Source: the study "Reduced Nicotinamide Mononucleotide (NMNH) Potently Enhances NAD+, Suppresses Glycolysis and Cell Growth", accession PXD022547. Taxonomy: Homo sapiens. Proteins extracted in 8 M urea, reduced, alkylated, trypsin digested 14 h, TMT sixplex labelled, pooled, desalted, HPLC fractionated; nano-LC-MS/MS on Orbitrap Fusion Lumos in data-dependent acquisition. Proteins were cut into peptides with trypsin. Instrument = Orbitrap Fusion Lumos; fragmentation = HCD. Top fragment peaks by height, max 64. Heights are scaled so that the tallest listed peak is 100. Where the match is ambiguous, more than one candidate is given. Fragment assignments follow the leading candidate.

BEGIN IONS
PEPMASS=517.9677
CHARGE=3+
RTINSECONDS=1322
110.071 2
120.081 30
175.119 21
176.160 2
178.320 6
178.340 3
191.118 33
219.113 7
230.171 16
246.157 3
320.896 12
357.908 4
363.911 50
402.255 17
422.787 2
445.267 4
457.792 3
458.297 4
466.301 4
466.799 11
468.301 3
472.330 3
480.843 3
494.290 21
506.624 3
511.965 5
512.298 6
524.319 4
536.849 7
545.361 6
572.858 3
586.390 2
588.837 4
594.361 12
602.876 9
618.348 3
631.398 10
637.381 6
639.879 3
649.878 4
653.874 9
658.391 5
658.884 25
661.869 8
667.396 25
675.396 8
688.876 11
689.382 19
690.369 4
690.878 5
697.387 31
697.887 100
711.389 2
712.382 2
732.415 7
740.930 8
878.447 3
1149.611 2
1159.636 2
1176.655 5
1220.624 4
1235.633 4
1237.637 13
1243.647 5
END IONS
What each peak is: 120.081 (imm. F), 175.119 (y1), 191.118 (a2), 219.113 (b2), 230.171 (intact tag), 246.157 (y2), 402.255 (y6(3+)), 445.267 (y7(3+)), 472.330 (y4-NH3(2+)), 480.843 (y4(2+)), 494.290 (y8(3+)), 511.965 (parent-H2O(3+)), 512.298 (parent-NH3(3+)), 536.849 (y5-NH3(2+)), 545.361 (y5(2+)), 586.390 (y3-NH3), 594.361 (y6-NH3(2+)), 602.876 (y6(2+)), 653.874 (b7(2+)), 658.391 (y7-H2O(2+)), 658.884 (y7-NH3(2+)), 667.396 (y7(2+)), 732.415 (y8-NH3(2+)), 740.930 (y8(2+))
Best candidate: AFEDEK[+229.1629]K[+229.1629]AR (confidence 0.99)
Modified residues: a TMT 6/10/11-plex tag on K6 and a TMT 6/10/11-plex tag on K7; Chemical formula: C63[13C]8H116N16[15N]2O20; Calculated mass: 1550.8822 Da; Matched intensity: 43%; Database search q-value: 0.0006; Measured neutral mass: 1550.881 Da